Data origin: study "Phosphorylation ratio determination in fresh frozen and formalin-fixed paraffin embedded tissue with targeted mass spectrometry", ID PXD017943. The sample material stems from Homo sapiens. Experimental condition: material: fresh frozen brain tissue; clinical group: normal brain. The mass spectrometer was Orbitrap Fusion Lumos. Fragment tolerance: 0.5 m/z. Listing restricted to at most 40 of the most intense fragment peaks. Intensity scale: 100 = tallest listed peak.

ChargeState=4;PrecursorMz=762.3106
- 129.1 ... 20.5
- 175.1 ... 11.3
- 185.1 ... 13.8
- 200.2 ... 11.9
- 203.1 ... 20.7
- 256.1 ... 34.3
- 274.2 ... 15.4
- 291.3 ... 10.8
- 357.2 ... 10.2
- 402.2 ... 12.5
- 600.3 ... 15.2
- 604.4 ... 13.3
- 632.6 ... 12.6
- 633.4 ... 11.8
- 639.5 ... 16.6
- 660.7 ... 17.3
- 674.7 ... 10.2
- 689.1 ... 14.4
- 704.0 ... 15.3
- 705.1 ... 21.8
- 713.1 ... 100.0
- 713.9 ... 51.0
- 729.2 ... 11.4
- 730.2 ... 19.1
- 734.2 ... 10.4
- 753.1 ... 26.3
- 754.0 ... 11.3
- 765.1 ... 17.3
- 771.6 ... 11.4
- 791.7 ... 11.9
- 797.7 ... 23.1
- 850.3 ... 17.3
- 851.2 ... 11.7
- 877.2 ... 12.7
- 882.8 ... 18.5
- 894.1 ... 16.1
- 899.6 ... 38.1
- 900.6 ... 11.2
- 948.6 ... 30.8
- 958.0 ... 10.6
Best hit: no peptide assigned
Observed mass: 3045.213 Da